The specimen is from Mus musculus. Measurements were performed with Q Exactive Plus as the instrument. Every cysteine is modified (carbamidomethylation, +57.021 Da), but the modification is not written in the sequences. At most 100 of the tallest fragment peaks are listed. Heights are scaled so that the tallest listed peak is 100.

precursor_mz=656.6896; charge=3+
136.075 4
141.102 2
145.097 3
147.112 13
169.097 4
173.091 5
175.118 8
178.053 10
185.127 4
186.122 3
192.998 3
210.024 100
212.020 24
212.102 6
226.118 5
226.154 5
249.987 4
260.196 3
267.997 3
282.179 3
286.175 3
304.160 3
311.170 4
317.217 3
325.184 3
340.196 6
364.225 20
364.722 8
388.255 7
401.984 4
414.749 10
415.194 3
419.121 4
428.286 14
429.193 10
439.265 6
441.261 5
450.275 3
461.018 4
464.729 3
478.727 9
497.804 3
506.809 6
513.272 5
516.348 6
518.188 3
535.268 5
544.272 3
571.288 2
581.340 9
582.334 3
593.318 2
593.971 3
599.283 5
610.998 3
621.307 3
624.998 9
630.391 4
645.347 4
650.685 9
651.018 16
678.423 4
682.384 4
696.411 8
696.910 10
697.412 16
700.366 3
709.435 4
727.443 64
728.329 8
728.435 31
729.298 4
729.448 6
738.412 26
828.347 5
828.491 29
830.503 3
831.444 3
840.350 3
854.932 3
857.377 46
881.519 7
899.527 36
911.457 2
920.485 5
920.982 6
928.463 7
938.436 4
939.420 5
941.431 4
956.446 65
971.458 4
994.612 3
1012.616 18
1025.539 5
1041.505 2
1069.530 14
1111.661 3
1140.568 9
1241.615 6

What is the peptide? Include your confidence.
KPNVCEEVLATPNKAGLK
Estimated confidence: 99%

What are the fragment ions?
* 145.10 = int(AT-CO)
* 147.11 = y1
* 173.09 = int(AT)
* 185.13 = int(LA)
* 212.10 = int(PN)
* 226.15 = b2
* 260.20 = y2
* 286.18 = int(LAT)
* 311.17 = int(PNV)
* 317.22 = y3
* 340.20 = b3
* 364.23 = y7++
* 364.72 = y7++ iso1
* 388.26 = y4
* 414.75 = y8++
* 419.12 = int(CEE)
* 429.19 = b7++
* 439.27 = b4
* 441.26 = y9-H2O++
* 478.73 = b8++
* 497.80 = y10-H2O++
* 506.81 = y10++
* 516.35 = y5
* 518.19 = int(VCEE)
* 535.27 = b9++
* 581.34 = int(PNKAGL)
* 582.33 = int(PNKAGL) iso1
* 621.31 = b11++
* 630.39 = y6
* 650.69 = prec-H2O+++
* 651.02 = prec-NH3+++
* 727.44 = y7
* 728.44 = y7 iso1
* 729.45 = y7 iso2
* 828.49 = y8
* 840.35 = b7-NH3
* 854.93 = b16++
* 857.38 = b7
* 881.52 = y9-H2O
* 899.53 = y9
* 920.49 = y17++
* 920.98 = y17++ iso1
* 928.46 = a8
* 938.44 = b8-H2O
* 939.42 = b8-NH3
* 956.45 = b8
* 1012.62 = y10
* 1069.53 = b9
* 1140.57 = b10
* 1241.62 = b11

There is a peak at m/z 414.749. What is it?
The annotation at m/z 414.749 is y8++, which stands for the last 8 residues (TPNKAGLK), charge 2+.

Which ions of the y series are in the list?
y1, y2, y3, y4, y5, y6, y7, y8, y9, y10 and y17.

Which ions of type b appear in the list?
b2, b3, b4, b7, b8, b9, b10, b11 and b16.